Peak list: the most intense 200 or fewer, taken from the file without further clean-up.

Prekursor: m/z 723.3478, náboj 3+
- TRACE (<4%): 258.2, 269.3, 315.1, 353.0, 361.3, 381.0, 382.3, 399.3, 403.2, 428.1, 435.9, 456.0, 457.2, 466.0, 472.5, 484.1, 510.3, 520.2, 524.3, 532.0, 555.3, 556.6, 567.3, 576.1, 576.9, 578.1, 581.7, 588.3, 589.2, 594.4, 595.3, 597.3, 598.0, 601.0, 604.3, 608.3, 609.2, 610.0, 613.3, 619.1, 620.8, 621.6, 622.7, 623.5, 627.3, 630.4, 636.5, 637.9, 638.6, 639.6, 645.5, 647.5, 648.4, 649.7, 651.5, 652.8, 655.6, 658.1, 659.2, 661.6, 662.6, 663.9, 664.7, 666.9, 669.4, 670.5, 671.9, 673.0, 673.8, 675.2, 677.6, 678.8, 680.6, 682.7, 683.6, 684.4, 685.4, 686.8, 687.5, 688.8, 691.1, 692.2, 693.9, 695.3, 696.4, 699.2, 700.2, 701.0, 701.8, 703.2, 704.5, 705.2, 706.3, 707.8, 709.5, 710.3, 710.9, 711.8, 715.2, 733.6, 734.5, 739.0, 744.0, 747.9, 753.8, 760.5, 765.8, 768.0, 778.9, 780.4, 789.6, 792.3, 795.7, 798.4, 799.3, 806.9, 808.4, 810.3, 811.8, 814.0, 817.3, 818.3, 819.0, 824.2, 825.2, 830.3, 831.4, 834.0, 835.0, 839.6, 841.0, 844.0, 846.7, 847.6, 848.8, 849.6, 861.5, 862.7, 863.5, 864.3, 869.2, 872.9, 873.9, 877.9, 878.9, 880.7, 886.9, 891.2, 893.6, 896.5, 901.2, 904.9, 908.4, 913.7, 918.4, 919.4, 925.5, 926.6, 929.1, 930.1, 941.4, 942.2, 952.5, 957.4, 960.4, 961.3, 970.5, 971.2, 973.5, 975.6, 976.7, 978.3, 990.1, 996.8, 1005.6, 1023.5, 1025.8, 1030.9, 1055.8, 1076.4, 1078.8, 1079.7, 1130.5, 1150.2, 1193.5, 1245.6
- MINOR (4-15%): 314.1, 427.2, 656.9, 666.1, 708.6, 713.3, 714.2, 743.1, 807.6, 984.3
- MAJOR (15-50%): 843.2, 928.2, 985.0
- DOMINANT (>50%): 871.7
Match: AELLGAEYQMHTVSNYWR, confident
Mods: none
Calculated mass: 2167.0157 Da
Precursor error: +2.7 ppm
Matched intensity: 55%
Bonds covered: 7 of 17
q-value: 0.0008
Residues the ladder does not order: A1-E2, Q9-R18
Annotation: y(10)^2+ at 661.6, y(11)^2+ at 743.1, y(12)^2+ at 807.6, y(13)^2+ at 843.2, y(14)^2+ at 871.7, y(15)^2+ at 928.2, y(16)^2+ at 984.3, y(16)^3+ at 656.9, b(3) at 314.1, b(4) at 427.2, b(6) at 555.3, b(7) at 684.4, b(13)-H2O^2+ at 713.3, a(4) at 399.3, b(4) 13C at 428.1, b(7) 13C at 685.4

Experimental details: Material from Magallana gigas was analysed. Recorded for this sample: material: gill mitochondria. Proteolysis: trypsin. Method used for fragmentation: CID. Fragment tolerance: 0.5 m/z.